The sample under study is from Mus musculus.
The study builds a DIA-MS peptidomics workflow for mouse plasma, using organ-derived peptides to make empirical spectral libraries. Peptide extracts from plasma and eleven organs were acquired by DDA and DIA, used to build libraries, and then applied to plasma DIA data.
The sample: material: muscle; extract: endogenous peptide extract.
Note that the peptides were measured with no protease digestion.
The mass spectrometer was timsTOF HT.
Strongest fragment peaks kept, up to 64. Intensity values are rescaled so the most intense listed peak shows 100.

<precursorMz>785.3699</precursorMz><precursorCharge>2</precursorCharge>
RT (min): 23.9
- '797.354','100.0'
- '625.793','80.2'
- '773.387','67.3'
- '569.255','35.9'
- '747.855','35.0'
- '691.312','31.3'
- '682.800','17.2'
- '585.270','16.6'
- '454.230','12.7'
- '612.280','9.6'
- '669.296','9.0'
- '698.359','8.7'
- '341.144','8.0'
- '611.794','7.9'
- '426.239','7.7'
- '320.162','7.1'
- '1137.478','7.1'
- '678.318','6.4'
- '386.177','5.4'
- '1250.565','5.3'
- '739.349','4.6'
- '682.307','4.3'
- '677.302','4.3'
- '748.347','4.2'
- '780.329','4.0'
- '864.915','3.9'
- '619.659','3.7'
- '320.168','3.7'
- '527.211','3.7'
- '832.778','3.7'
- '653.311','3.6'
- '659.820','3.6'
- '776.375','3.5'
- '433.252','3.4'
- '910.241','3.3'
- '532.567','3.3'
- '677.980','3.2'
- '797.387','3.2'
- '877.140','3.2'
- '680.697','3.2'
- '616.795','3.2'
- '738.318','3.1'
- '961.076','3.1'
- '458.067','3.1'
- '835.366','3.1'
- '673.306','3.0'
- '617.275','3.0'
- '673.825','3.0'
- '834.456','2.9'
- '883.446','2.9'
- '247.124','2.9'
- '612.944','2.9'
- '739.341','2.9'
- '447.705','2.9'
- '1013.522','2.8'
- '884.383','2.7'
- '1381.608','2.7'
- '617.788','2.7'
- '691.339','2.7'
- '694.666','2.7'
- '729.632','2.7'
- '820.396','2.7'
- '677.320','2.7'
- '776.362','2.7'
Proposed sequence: NRDPEGQPGGELMLG (almost certain, 99%)
Modified residues: none
Chemical formula: C64H104N20O24S
Mass error: -0.0 ppm
Intensity explained: 77%
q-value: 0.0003
Observed mass: 1568.725 Da
Explained peaks:
- 320.162: y_3
- 433.252: y_4
- 773.387: y_8
- 386.177: b_3
- 612.280: b_5
- 669.296: b_6
- 797.354: b_7
- 447.705: b_8 2+
- 1137.478: b_11
- 569.255: b_11 2+
- 1250.565: b_12
- 625.793: b_12 2+
- 1381.608: b_13
- 691.312: b_13 2+
- 747.855: b_14 2+
- 883.446: y_9-H2O
- 780.329: b_7-NH3
- 616.795: b_12-H2O 2+
- 617.275: b_12-NH3 2+
- 682.307: b_13-H2O 2+
- 682.800: b_13-NH3 2+
- 739.341: b_14-NH3 2+
- 776.362: parent-H2O 2+
- 341.144: int PGGE
- 454.230: int PGGEL
- 585.270: int PGGELM